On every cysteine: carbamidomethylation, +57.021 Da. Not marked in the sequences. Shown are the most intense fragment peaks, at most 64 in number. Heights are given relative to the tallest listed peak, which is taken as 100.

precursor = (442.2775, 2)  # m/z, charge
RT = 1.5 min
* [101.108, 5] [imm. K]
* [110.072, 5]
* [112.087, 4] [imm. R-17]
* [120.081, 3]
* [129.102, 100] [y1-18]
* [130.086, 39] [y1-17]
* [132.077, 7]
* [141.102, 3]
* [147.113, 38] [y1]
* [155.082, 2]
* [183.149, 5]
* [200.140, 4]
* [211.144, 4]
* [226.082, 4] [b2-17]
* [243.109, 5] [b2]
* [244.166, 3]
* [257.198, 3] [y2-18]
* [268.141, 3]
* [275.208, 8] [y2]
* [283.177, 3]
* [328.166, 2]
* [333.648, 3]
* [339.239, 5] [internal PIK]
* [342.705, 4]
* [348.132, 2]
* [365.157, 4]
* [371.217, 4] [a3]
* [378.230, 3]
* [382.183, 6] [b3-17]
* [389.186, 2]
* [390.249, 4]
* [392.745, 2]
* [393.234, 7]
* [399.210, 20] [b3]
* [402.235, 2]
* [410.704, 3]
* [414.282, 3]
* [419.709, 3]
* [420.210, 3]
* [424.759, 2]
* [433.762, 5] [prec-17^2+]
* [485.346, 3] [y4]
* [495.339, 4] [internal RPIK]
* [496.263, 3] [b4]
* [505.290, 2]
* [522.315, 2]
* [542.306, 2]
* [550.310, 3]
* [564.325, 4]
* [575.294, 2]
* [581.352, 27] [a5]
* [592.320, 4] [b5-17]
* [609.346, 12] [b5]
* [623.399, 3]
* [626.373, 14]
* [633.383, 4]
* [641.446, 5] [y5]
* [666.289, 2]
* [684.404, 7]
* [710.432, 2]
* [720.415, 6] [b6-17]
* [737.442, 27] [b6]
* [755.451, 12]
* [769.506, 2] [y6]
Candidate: NQRPIKK [99%]
Modifications: none; Calculated monoisotopic mass: 882.5399 Da; Explained intensity: 69%; Backbone bonds with an ion: 6 of 6; Protein: Sulfide:quinone oxidoreductase, mitochondrial (Sqor, Q9R112); Position in protein: 366-372; Taxon: Mus musculus; Residues whose order the peaks leave open: none

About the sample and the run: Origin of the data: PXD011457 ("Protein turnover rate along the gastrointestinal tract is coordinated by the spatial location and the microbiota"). Sampled organism(s): Mus musculus. Recorded for this sample: fraction: SAX fraction pH 11. Digestion of the proteins employed trypsin. The technique used to fragment the peptides was HCD.